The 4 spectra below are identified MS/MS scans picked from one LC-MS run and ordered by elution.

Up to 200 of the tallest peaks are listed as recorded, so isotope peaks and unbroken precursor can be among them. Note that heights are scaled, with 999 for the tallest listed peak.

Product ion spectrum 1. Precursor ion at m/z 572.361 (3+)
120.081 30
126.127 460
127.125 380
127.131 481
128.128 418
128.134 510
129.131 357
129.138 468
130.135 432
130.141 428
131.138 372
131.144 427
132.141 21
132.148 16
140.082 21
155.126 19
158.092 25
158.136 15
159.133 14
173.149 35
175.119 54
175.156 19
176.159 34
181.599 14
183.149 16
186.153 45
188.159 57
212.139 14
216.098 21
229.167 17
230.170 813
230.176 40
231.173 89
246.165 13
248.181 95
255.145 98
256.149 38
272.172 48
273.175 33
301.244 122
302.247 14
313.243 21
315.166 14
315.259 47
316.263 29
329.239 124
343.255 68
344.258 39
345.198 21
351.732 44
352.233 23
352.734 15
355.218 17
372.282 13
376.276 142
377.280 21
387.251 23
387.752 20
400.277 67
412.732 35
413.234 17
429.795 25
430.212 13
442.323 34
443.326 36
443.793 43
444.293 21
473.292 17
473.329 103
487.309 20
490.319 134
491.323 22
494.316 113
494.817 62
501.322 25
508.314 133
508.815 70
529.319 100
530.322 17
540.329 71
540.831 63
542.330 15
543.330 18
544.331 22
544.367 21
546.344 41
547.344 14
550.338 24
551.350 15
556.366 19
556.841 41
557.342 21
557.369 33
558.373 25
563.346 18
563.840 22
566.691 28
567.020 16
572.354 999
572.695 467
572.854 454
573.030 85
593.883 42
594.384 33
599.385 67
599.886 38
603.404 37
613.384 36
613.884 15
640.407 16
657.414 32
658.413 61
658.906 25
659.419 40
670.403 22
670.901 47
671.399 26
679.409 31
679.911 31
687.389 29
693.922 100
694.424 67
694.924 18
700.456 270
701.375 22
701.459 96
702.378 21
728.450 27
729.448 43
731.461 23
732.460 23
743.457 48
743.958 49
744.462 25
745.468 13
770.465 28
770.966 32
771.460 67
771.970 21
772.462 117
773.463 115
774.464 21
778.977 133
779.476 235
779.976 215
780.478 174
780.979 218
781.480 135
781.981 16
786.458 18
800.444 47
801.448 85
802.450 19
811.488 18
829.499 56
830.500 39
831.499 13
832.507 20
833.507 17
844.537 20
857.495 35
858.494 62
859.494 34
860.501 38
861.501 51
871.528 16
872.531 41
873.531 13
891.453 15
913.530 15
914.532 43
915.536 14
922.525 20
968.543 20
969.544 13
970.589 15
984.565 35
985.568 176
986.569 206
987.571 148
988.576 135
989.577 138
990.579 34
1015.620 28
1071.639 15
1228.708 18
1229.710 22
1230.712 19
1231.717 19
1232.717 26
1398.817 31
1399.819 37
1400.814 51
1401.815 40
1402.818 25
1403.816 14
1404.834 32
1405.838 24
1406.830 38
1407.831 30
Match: (+229.16)-VAEK(+229.16)EPINK(+229.16), probability 99%
Modifications: a TMT 6/10/11-plex tag on the N-terminus, a TMT 6/10/11-plex tag on K4 and a TMT 6/10/11-plex tag on K9; Calculated mass: 1714.0598 Da; Cleavages seen: 8 of 8; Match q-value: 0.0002
Peak assignments:
ion	m/z
reporter ion	126.127
reporter ion	127.125
reporter ion	127.131
reporter ion	128.128
reporter ion	128.134
reporter ion	129.131
reporter ion	129.138
reporter ion	130.135
reporter ion	130.141
reporter ion	131.138
reporter ion	131.144
reporter ion isotope	132.141
reporter ion isotope	132.148
whole tag	230.170
whole tag isotope	231.173
a_1	301.244
a_1 isotope	302.247
b_1	329.239
a_2	372.282
y_1	376.276
y_1 isotope	377.280
b_2	400.277
b_4++	443.793
b_4++ isotope	444.293
y_2-NH3	473.292
y_2	490.319
y_2 isotope	491.323
a_3	501.322
b_5++	508.314
b_5++ isotope	508.815
b_3	529.319
b_3 isotope	530.322
b_6++	556.841
b_6++ isotope	557.342
p-NH3+++	566.691
p-NH3+++ isotope	567.020
y_6++	593.883
y_6++ isotope	594.384
y_3	603.404
b_7++	613.384
b_7++ isotope	613.884
b_8++	670.403
AEK(+229.16)E internal	687.389
y_8++	693.922
y_8++ isotope	694.424
y_8++ 2nd isotope	694.924
y_4	700.456
y_4 isotope	701.459
y_5-H2O	811.488
y_5	829.499
y_5 isotope	830.500
y_5 2nd isotope	831.499
b_5	1015.620

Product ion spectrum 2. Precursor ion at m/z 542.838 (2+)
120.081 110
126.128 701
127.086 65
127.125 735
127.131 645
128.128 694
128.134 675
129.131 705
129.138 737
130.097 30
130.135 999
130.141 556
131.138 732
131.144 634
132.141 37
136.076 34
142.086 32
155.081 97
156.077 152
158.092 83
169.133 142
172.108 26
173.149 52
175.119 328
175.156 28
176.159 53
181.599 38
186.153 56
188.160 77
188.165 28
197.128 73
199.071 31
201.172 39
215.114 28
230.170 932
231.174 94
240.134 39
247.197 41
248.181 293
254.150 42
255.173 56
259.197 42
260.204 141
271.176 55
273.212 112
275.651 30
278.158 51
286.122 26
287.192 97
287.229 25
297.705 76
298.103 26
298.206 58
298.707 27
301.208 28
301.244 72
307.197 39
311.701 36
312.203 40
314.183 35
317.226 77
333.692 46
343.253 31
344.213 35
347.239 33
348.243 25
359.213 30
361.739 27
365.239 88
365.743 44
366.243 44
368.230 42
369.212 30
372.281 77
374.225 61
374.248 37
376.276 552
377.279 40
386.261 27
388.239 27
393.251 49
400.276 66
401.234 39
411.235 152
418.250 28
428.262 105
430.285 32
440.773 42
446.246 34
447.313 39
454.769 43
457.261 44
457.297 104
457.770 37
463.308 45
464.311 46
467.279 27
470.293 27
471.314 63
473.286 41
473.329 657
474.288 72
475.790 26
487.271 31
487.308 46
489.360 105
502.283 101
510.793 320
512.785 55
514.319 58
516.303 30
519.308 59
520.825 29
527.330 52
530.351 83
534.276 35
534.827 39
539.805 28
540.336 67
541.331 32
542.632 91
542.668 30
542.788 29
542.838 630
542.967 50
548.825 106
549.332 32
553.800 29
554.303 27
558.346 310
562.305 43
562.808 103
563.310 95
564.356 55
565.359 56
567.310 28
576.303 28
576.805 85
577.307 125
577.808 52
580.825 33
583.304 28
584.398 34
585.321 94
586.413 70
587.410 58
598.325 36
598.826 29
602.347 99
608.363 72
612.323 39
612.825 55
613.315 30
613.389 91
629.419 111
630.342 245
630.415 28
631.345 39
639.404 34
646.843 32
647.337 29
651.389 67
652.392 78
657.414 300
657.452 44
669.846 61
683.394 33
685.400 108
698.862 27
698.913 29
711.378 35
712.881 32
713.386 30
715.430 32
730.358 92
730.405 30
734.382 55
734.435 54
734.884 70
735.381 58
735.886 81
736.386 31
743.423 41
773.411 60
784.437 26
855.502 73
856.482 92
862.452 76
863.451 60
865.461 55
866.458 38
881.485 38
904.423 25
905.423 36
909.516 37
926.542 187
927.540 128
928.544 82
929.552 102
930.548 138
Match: (+229.16)-IGASVGPVR, probability 95%
Modifications: a TMT 6/10/11-plex tag on the N-terminus; Calculated mass: 1083.6603 Da; Cleavages seen: 6 of 8; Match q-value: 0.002
Peak assignments:
ion	m/z
reporter ion	126.128
reporter ion	127.125
reporter ion	127.131
reporter ion	128.128
reporter ion	128.134
reporter ion	129.131
reporter ion	129.138
reporter ion	130.135
reporter ion	130.141
reporter ion	131.138
reporter ion	131.144
reporter ion isotope	132.141
y_1-NH3	158.092
y_1	175.119
whole tag	230.170
whole tag isotope	231.174
b_1	343.253
a_2	372.281
b_2	400.276
y_4-NH3	411.235
y_4	428.262
b_3	471.314
y_5	527.330
a_4	530.351
b_4-H2O	540.336
p++	542.838
b_4	558.346
a_5	629.419
b_5-H2O	639.404
b_5	657.414
y_7	685.400

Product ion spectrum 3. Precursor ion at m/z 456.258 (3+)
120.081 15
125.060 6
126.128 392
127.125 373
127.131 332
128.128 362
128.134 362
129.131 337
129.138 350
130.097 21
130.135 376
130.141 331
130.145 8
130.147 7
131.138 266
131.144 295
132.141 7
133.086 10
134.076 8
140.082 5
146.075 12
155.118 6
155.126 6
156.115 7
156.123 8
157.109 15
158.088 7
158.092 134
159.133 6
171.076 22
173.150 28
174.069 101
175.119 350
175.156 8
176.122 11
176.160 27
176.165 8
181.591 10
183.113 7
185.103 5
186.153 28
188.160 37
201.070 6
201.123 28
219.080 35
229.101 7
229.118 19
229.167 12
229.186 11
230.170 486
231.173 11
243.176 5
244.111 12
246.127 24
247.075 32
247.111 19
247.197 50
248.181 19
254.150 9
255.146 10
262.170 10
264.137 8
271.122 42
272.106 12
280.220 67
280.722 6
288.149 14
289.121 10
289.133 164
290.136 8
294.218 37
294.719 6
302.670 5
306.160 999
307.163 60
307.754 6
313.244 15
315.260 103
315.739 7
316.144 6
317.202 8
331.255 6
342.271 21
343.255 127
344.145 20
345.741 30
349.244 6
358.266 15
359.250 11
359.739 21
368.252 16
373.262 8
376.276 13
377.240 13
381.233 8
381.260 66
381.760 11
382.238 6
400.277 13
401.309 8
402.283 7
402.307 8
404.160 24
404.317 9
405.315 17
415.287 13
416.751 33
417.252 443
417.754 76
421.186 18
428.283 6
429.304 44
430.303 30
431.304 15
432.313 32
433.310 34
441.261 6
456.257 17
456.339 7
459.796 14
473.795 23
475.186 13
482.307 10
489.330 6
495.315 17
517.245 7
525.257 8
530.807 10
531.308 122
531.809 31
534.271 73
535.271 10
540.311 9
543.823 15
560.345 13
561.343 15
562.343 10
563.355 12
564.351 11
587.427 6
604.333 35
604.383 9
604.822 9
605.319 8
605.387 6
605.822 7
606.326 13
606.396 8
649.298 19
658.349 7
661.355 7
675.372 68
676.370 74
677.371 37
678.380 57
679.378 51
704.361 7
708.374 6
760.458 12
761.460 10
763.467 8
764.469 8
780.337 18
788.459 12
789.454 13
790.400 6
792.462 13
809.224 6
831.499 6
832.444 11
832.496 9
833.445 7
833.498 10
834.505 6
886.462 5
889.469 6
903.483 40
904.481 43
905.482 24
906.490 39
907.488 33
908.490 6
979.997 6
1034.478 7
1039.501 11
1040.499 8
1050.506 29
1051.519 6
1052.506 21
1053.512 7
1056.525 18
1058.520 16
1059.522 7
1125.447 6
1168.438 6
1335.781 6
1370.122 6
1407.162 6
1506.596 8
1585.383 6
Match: (+229.16)-K(+229.16)MDLDMR, probability 99%
Modifications: a TMT 6/10/11-plex tag on the N-terminus and a TMT 6/10/11-plex tag on K1; Calculated mass: 1365.7514 Da; Cleavages seen: 6 of 6; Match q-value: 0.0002
Peak assignments:
ion	m/z
reporter ion	126.128
reporter ion	127.125
reporter ion	127.131
reporter ion	128.128
reporter ion	128.134
reporter ion	129.131
reporter ion	129.138
reporter ion	130.135
reporter ion	130.141
reporter ion	130.145
reporter ion	130.147
reporter ion	131.138
reporter ion	131.144
reporter ion isotope	132.141
y_1-H2O	157.109
y_1-NH3	158.092
y_1	175.119
y_1 isotope	176.122
DL-CO internal	201.123
MD-CO internal	219.080
DL internal	229.118
whole tag	230.170
whole tag isotope	231.173
MD internal	247.075
y_2-H2O	288.149
y_2-NH3	289.133
y_2-NH3 isotope	290.136
b_1++	294.218
b_1++ isotope	294.719
y_2	306.160
y_2 isotope	307.163
y_5-H2O++	316.144
DLD internal	344.145
b_2++	359.739
y_3-NH3	404.160
b_3++	417.252
b_3++ isotope	417.754
y_3	421.186
p+++	456.257
b_4++	473.795
MDLD internal	475.186
y_4-NH3	517.245
b_5++	531.308
b_5++ isotope	531.809
y_4	534.271
y_4 isotope	535.271
b_1	587.427
y_5	649.298
y_6	780.337
b_3	833.498
b_3 isotope	834.505

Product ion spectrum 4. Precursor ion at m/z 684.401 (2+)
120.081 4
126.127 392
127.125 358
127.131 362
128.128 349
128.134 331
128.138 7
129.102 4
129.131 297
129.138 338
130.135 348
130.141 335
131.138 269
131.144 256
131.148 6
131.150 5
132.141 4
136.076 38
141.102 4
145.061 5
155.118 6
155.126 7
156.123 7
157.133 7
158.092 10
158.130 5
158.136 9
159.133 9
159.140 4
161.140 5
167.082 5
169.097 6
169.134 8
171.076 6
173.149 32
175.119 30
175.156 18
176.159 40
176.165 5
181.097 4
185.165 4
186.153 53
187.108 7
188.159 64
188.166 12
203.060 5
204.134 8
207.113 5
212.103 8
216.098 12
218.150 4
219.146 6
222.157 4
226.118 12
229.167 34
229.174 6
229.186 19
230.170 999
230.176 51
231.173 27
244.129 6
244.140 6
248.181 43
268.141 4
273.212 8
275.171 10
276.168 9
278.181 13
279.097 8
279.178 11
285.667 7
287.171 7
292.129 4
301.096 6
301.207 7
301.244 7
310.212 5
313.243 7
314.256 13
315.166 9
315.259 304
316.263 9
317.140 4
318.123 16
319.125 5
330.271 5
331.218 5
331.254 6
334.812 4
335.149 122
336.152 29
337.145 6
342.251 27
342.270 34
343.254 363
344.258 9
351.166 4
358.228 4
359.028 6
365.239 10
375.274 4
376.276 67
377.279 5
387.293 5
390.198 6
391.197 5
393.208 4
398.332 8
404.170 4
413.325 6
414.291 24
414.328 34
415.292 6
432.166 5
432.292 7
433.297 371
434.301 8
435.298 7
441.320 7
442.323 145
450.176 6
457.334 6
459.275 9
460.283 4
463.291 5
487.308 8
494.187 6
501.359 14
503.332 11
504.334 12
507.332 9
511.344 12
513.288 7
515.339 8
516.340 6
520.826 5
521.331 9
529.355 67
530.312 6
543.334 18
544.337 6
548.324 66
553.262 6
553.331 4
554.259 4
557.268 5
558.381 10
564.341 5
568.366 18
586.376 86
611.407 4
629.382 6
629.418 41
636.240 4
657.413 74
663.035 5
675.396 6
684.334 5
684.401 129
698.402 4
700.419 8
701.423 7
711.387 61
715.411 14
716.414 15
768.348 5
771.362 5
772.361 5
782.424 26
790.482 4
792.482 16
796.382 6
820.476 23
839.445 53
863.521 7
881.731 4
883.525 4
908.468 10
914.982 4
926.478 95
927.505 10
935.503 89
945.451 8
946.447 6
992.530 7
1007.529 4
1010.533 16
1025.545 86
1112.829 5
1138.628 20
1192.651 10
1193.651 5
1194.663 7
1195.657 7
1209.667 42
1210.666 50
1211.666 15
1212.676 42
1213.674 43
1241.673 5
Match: (+229.16)-IVSGAYDGK(+229.16), probability 99%
Modifications: a TMT 6/10/11-plex tag on the N-terminus and a TMT 6/10/11-plex tag on K9; Calculated mass: 1366.7862 Da; Cleavages seen: 8 of 8; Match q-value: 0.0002
Peak assignments:
ion	m/z
reporter ion	126.127
reporter ion	127.125
reporter ion	127.131
reporter ion	128.128
reporter ion	128.134
reporter ion	128.138
reporter ion	129.131
reporter ion	129.138
reporter ion	130.135
reporter ion	130.141
reporter ion	131.138
reporter ion	131.144
reporter ion	131.148
reporter ion	131.150
imm Y	136.076
SG internal	145.061
VS-H2O internal	169.097
VS internal	187.108
SGA internal	216.098
VSG-H2O internal	226.118
whole tag	230.170
whole tag isotope	231.173
VSG internal	244.129
YD internal	279.097
GAY internal	292.129
VSGA internal	315.166
a_1	315.259
a_1 isotope	316.263
b_1	343.254
b_1 isotope	344.258
y_1	376.276
y_1 isotope	377.279
a_2	414.328
y_2	433.297
y_2 isotope	434.301
b_2	442.323
a_3	501.359
b_3-H2O	511.344
b_3	529.355
y_3-H2O	530.312
y_3	548.324
a_4	558.381
b_4-H2O	568.366
b_4	586.376
a_5	629.418
b_5	657.413
p-H2O++	675.396
p++	684.401
y_4	711.387
y_5	782.424
a_6	792.482
b_6	820.476
y_6	839.445
y_7-H2O	908.468
y_7	926.478
b_7	935.503
b_8	992.530
y_8-H2O	1007.529
y_8	1025.545

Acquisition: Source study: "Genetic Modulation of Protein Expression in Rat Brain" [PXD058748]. Organism(s): Rattus norvegicus. Conditions of this sample: material: whole brain. The peptides come from proteins digested with trypsin. Spectra were recorded on Orbitrap Fusion using HCD fragmentation.